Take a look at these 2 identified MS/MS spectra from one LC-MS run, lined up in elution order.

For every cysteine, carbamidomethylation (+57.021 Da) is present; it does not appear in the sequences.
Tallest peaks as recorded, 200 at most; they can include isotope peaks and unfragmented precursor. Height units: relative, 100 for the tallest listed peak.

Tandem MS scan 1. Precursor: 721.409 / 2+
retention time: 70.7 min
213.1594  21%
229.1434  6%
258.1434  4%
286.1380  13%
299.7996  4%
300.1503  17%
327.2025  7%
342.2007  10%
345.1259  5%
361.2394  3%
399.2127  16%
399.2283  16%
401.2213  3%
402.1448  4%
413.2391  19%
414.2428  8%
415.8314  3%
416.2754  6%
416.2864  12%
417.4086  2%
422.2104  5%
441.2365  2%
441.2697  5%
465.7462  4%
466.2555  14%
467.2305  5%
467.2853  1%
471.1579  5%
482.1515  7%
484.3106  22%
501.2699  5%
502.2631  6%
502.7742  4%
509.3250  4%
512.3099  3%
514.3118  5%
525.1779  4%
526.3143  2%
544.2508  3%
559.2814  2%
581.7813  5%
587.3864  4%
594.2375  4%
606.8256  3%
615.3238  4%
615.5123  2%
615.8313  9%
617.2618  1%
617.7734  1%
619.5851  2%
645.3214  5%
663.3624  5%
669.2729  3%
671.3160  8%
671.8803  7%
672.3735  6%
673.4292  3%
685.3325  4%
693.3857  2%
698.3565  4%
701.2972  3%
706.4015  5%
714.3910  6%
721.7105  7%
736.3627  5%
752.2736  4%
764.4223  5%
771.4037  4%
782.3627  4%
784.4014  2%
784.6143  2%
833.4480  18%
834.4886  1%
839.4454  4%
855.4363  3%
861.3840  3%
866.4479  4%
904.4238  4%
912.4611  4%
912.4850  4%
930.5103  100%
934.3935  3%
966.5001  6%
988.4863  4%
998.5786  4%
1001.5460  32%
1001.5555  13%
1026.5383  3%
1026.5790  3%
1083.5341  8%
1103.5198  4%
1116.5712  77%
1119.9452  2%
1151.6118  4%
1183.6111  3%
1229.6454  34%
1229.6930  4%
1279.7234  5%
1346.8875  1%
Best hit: VLIDAPCSGLGVLK, probability 99%
Formula: C64H112N16O19S
Bonds covered: 9 of 13
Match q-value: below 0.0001
Explained peaks: 213.1594: b2, 258.1434: internal SGL, 327.2025: internal GLGV, 342.2007: internal LID, 402.1448: internal PCSG, 413.2391: internal LIDA, 414.2428: internal LIDA isotope, 416.2864: y4, 441.2697: b4, 484.3106: a5, 501.2699: y10++, 512.3099: b5, 606.8256: y12-NH3++, 615.3238: y12++, 663.3624: y13-NH3++, 671.8803: y13++, 673.4292: y7, 833.4480: y8, 912.4850: y9-H2O, 930.5103: y9, 1001.5460: y10, 1026.5383: b10, 1083.5341: b11, 1116.5712: y11, 1229.6454: y12

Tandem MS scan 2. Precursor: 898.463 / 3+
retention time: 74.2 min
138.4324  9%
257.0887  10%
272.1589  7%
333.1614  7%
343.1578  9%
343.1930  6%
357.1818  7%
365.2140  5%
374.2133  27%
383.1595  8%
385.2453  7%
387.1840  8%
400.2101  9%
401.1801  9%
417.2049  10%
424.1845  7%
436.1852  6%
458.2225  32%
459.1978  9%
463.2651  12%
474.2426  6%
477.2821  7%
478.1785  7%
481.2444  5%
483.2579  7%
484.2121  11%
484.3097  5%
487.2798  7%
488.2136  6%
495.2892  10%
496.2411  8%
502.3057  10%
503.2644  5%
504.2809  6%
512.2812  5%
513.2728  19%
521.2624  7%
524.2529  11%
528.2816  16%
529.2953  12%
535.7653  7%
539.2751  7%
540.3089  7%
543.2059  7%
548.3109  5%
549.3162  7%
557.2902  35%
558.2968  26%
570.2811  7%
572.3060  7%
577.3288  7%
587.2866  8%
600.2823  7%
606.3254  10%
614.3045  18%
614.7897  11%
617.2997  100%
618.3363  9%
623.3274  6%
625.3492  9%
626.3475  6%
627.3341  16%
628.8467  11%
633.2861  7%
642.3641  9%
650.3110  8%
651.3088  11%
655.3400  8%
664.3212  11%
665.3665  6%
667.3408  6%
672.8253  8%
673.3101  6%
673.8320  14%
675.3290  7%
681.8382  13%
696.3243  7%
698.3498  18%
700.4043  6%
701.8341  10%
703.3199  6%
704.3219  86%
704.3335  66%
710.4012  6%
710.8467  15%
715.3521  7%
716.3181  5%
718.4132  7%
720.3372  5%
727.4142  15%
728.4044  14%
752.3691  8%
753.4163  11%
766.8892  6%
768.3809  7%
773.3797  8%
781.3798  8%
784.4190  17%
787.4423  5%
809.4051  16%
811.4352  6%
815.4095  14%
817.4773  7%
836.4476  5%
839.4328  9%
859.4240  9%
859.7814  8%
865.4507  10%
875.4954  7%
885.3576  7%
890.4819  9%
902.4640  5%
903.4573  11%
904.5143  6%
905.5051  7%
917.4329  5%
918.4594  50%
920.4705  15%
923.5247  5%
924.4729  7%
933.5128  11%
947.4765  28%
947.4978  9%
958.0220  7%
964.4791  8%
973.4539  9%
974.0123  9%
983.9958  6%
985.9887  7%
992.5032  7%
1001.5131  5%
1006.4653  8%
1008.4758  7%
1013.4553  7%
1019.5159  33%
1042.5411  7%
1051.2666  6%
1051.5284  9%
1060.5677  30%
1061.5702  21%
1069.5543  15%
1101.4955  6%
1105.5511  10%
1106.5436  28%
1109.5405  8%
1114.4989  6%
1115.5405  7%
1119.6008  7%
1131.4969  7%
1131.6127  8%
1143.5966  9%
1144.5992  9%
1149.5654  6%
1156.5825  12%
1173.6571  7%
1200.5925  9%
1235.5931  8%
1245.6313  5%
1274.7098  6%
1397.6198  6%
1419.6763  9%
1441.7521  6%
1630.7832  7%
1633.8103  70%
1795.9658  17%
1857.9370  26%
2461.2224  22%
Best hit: TIQDVGLGYITLGQQSTTLSGGEAQR, probability 99%
Formula: C114H189N33O42
Bonds covered: 18 of 25
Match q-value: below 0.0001
Explained peaks: 272.1589: internal TLG, 343.1578: internal QDV, 343.1930: b3, 357.1818: y3-NH3, 374.2133: y3, 385.2453: internal ITLG, 400.2101: y8-H2O++, 401.1801: internal GQQS, 458.2225: b4, 503.2644: y4, 529.2953: a5, 539.2751: b5-H2O, 557.2902: b5, 558.2968: b5 isotope, 600.2823: y6-NH3, 614.3045: b6, 617.2997: y6, 672.8253: y13-H2O++, 673.3101: y13-NH3++, 681.8382: y13++, 701.8341: y14-NH3++, 704.3335: y7, 766.8892: y15++, 784.4190: b8, 865.4507: y17-NH3++, 918.4594: y9, 947.4765: b9, 983.9958: y19++, 1001.5131: y10-H2O, 1019.5159: y10, 1042.5411: b10-H2O, 1060.5677: b10, 1061.5702: b10 isotope, 1106.5436: y11, 1143.5966: b11-H2O, 1144.5992: b11-H2O isotope, 1274.7098: b12, 1419.6763: y14, 1441.7521: b14-H2O, 1633.8103: y16, 2461.2224: y24-H2O

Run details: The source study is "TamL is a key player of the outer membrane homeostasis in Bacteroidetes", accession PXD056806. Organism: Flavobacterium johnsoniae. Conditions of this sample: medium: CYE medium. Proteins were proteolysed with trypsin. Note that the instrument was timsTOF Pro.